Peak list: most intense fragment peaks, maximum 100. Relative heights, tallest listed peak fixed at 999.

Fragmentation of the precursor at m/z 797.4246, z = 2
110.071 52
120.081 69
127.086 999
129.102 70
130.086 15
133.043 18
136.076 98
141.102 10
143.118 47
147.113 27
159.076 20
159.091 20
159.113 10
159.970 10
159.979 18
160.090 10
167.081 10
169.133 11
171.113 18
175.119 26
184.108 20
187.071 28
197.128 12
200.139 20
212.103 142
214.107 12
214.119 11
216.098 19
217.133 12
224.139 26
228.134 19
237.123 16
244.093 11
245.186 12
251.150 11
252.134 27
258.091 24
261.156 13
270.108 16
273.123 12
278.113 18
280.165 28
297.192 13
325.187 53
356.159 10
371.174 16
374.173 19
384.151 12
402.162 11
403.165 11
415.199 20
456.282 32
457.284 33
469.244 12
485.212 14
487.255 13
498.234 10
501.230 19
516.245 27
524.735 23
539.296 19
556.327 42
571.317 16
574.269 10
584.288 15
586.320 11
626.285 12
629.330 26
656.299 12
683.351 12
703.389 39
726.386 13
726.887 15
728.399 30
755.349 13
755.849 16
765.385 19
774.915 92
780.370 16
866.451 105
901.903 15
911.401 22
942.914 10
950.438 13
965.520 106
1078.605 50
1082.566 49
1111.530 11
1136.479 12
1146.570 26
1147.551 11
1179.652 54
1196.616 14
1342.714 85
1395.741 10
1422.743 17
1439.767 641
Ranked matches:
- (cam)-PPYTIVYFPVQGR (probable, 85%)
Mods: carbamidomethylation on the N-terminus | Theoretical neutral mass: 1592.8351 Da | Precursor mass error: -0.3 ppm | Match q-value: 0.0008 | Measured neutral mass: 1592.835 Da | Order not shown by the fragments: F8-G12
Peak labels: {"120.081": "immonium F", "127.086": "a1", "136.076": "immonium Y", "169.133": "int. PV-CO", "175.119": "y1", "197.128": "int. PV", "200.139": "int. VQ-CO", "224.139": "a2", "228.134": "int. VQ", "252.134": "b2", "325.187": "int. PVQ", "415.199": "b3", "498.234": "b4-H2O", "516.245": "b4", "539.296": "y5-NH3", "629.330": "b5", "703.389": "y6", "728.399": "b6", "866.451": "y7", "965.520": "y8", "1078.605": "y9", "1179.652": "y10", "1342.714": "y11", "1422.743": "y12-NH3", "1439.767": "y12"}

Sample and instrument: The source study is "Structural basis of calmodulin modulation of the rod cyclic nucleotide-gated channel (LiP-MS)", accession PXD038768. Sample origin: Bos taurus. Experimental condition: material: rod outer segment membranes. The protein sample was treated with trypsin for digestion. Acquired on Orbitrap Exploris 480 with HCD.